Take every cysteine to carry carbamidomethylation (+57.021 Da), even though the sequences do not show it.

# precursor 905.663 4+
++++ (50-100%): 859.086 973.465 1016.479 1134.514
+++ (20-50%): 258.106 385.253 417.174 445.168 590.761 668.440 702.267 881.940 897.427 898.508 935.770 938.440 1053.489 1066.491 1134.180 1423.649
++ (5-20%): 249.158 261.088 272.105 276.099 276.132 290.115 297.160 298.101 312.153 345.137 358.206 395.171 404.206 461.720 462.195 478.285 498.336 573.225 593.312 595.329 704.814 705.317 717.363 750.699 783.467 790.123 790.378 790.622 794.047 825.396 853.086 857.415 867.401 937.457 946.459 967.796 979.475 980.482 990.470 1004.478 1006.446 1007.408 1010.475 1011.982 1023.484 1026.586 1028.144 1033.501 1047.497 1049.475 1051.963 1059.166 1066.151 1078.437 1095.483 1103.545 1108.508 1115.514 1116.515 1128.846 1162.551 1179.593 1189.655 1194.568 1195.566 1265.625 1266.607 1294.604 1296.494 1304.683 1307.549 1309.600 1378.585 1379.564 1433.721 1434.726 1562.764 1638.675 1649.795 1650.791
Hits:
1) SMGFDDAERSEATQAMELSEEDYKDDGLIPLR isolated at M+1 (confidence 0.85)
Modifications: none | Molecular formula: C151H236N40O59S2 | Calculated monoisotopic mass: 3617.6138 Da | Cleavages seen: 18 of 31 | Species: Sparus aurata | Measured neutral mass: 3618.623 Da (M+1 peak)
Assignments:
276.10: b3
385.25: y3
498.34: y4
595.33: y10(2+)
668.44: y6
717.36: y12(2+)
783.47: y7
825.40: y14(2+)
881.94: y15(2+)
937.46: y16-H2O(2+)
946.46: y16(2+)
1011.98: y17(2+)
1026.59: y9
1047.50: y18(2+)
1066.15: y28(3+)
1066.49: y28(3+) isotope
1134.18: y30(3+)
1134.51: y30(3+) isotope
1189.66: y10
1296.49: b12
1304.68: y11
1433.72: y12
1434.73: y12 isotope
1562.76: y13
1649.80: y14
1650.79: y14 isotope

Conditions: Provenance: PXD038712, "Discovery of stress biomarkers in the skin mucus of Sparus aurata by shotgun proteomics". Species of origin: Sparus aurata. Sample conditions: material: skin mucus; treatment: hypoxia. Proteolytic enzyme: trypsin. Source instrument: Q Exactive.